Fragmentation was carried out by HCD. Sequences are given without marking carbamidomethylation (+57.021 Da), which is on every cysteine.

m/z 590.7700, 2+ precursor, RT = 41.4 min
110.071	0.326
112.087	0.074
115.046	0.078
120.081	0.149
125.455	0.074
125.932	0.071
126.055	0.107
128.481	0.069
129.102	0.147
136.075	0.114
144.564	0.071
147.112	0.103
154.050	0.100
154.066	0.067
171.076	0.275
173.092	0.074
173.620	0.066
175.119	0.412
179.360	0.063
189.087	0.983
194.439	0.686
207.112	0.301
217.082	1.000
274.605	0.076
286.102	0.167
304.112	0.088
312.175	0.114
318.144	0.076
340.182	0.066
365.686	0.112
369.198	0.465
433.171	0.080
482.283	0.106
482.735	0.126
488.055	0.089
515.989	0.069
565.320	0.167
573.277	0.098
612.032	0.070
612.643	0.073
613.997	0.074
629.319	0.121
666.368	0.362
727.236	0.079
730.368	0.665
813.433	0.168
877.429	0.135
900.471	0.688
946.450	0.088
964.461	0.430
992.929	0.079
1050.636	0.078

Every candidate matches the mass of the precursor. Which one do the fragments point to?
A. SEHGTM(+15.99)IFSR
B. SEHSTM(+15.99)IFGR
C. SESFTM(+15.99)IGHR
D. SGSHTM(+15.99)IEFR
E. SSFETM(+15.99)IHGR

C fits best. A count of matched b and y ions gives 4 for A, 4 for B, 12 for C, 1 for D and 6 for E.

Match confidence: high
Peak identities:
ion	m/z
y1+ +R	175.119
y2+ +H	312.175
y3+ +G	369.198
y4+ +I	482.283
y5+ +M(+15.99)	629.319
y6+ +T	730.368
y6++	365.686
y7+ +F	877.429
y8+ +S	964.461
y8++	482.735
b2+ +SE	217.082
b3+ +S	304.112
y5-CH4SO+	565.320
y6-CH4SO+	666.368
y7-CH4SO+	813.433
y8-CH4SO+	900.471
y8-H2O+	946.450
b3-H2O+	286.102
b4-H2O+	433.171
a2+	189.087
imm H	110.071
imm R-NH3	112.087
imm F	120.081